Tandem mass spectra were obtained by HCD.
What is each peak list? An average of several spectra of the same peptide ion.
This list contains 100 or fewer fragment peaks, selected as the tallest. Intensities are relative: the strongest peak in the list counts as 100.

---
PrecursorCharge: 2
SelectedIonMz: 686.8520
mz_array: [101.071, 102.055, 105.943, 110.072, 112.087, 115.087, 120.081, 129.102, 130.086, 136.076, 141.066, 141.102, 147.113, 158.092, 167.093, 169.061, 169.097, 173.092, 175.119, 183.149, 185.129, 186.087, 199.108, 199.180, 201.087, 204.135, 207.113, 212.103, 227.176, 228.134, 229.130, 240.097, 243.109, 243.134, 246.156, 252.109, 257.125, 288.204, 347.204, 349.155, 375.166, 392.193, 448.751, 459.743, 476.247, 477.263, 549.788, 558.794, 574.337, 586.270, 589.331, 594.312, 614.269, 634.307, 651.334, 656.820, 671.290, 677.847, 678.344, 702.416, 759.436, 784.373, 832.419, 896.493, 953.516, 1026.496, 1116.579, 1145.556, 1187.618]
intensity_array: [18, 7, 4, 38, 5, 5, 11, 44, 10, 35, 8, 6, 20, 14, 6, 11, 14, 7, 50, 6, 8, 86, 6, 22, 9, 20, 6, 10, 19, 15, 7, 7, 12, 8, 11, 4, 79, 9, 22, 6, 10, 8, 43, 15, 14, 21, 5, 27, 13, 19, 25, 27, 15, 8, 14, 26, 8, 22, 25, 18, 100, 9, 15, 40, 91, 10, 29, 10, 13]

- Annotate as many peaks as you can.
  y1 175.119; y2 246.156; y3 347.204; y4 476.247; y5 589.331; y6 702.416; y7 759.436; y8 896.493; y8^2 448.751; y9 953.516; y9^2 477.263; y10 1116.579; y10^2 558.794; y11 1187.618; y11^2 594.312; y12^2 651.334; b2 186.087; b3 257.125; b6 614.269; b7 671.290; b8 784.373; b10 1026.496; y10-H2O^2 549.788; b2-NH3 169.061; b3-NH3 240.097; a2 158.092; a3 229.130; a6 586.270; parent-H2O^2 677.847; parent-NH3^2 678.344; int(TA) 173.092; int(LL-CO) 199.180; int(LL) 227.176; int(LE) 243.134; int(GHG) 252.109; int(NAY) 349.155; E immonium 102.055; H immonium 110.072; R-NH3 immonium 112.087; Y immonium 136.076

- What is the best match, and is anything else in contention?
  1) ANAYGHGLLETAR (secure, 99%)

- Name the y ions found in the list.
  y1, y2, y3, y4, y5, y6, y7, y8, y9, y10, y11 and y12.

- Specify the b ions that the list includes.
  b2, b3, b6, b7, b8 and b10.

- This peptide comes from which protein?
  Alanine racemase, biosynthetic (alr, P0A6B4), residues 35 to 47.